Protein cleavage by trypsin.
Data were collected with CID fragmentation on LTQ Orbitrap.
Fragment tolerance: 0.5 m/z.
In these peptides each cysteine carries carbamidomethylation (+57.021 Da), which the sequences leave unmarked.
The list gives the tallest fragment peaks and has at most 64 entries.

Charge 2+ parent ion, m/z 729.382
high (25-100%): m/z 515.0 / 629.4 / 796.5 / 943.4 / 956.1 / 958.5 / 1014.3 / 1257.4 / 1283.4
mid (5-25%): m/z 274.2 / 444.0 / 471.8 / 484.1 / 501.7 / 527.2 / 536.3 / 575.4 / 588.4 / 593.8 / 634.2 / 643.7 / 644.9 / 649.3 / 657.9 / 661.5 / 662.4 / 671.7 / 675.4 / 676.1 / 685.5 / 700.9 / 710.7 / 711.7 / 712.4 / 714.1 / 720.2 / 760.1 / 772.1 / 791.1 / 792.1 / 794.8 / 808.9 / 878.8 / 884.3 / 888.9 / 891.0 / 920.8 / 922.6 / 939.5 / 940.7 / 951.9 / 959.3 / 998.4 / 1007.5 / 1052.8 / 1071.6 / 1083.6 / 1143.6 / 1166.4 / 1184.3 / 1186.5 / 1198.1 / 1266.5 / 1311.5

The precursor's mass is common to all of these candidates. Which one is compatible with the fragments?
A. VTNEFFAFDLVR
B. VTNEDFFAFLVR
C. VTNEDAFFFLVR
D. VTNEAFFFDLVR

Option D. How many b and y ions match? 13 for A, 9 for B, 9 for C and 17 for D.

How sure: firm
Assignments:
y2+	274.2
y5+	649.3
y6+	796.5
y7+	943.4
y8+	1014.3
y9+	1143.6
y10+	1257.4
y10++	629.4
b4+	444.0
b5+	515.0
b8+	956.1
b10+	1184.3
b11+	1283.4
y4-H2O+	484.1
b7-H2O+	791.1
b7-NH3+	792.1
b10-H2O+	1166.4
b11-NH3+	1266.5
a6+	634.2
precursor-H2O++	720.2